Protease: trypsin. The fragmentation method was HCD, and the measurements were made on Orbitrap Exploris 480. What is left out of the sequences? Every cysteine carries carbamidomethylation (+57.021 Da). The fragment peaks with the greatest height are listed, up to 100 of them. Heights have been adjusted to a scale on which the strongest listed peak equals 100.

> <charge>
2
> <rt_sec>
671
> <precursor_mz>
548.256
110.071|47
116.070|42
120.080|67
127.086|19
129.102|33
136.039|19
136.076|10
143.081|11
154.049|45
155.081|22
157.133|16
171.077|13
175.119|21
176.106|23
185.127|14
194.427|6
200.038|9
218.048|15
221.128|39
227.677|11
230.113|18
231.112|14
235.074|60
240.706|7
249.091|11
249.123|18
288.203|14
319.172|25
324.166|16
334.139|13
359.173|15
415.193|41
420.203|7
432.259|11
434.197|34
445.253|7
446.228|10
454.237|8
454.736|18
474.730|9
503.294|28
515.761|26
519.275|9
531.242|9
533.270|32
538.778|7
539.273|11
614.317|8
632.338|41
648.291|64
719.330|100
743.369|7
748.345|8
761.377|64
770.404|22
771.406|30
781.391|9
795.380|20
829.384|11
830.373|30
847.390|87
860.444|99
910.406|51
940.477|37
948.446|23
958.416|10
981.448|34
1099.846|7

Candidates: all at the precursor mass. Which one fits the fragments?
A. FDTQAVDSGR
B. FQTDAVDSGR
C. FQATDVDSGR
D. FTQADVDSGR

Option D, FTQADVDSGR. Totals of matched b and y ions: 6 for A, 7 for B, 7 for C and 9 for D.

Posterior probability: 99%
Fragment annotation: 120.080: imm F; 175.119: y1; 221.128: a2; 231.112: b2-H2O; 249.123: b2; 319.172: y3; 359.173: b3-H2O; 415.193: y8-H2O^2; 434.197: y4; 533.270: y5; 648.291: y6; 719.330: y7; 829.384: y8-H2O; 830.373: y8-NH3; 847.390: y8; 948.446: y9